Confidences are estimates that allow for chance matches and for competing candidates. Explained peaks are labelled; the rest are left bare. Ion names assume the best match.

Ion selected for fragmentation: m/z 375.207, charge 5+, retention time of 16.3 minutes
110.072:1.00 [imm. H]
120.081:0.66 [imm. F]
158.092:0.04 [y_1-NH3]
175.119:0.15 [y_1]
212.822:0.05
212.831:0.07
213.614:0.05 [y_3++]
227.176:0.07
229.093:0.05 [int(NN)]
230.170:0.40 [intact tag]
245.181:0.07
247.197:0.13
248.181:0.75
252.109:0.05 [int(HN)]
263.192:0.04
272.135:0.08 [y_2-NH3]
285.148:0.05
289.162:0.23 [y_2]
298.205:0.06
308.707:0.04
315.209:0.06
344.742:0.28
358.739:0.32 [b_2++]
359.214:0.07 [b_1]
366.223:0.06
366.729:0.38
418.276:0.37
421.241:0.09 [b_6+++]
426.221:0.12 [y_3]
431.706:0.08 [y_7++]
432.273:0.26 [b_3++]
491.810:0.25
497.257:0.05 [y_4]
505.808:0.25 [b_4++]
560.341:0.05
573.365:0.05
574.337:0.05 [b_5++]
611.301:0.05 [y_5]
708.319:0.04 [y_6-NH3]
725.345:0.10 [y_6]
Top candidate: [TMT6plex]-EK[TMT6plex]FFHNNAHNR
Conf.: 0.99
Mods: a TMT 6/10/11-plex tag on the N-terminus and a TMT 6/10/11-plex tag on K2 | Formula: C78[13C]8H128N24[15N]2O21 | Calculated mass: 1870.9956 Da | Intensity explained: 60% | Neutral mass: 1870.999 Da | Stretches of unproven order: none

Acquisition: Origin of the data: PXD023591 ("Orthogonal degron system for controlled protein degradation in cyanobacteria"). The sample derives from Synechococcus elongatus PCC 7942 = FACHB-805. Conditions of this sample: strain: PCC 7942; method: TMT labelling, nanoLC-MS/MS Q Exactive HF-X, HCD DDA; mixed conditions: uninduced, 2 h induced, 4 h induced degron system (3 replicates each). The sample was digested using trypsin.